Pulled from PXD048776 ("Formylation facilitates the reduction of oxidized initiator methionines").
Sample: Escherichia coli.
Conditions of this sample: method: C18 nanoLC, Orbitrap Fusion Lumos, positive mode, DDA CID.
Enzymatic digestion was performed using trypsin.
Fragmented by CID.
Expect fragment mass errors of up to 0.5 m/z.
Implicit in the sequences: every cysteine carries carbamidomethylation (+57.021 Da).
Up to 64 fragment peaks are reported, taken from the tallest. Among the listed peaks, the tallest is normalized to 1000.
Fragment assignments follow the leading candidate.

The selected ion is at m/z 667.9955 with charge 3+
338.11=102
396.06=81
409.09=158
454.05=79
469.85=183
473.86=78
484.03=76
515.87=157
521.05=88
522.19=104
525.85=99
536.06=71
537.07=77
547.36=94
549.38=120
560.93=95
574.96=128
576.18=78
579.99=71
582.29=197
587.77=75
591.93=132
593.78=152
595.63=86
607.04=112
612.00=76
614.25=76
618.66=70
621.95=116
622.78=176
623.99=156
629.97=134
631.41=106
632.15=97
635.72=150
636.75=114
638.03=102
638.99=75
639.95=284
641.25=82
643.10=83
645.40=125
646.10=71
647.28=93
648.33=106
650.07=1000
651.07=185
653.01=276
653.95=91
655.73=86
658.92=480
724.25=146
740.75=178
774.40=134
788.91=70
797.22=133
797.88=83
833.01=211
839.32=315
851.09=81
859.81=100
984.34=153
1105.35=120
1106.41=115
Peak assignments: 338.11 = y(2), 409.09 = y(3), 522.19 = y(4), 724.25 = y(5), 839.32 = y(6), 607.04 = y(9)^2, 635.72 = y(10)^2, 859.81 = y(14)^2, 454.05 = b(5), 525.85 = b(10)^2, 582.29 = b(11)^2, 639.95 = b(12)^2, 740.75 = b(13)^2, 797.22 = b(14)^2, 833.01 = b(15)^2
Interpretation: LAVGLYDGM[+15.9949]NLDW[+15.9949]LAYR [tentative]
Precursor neutral mass: 2000.965 Da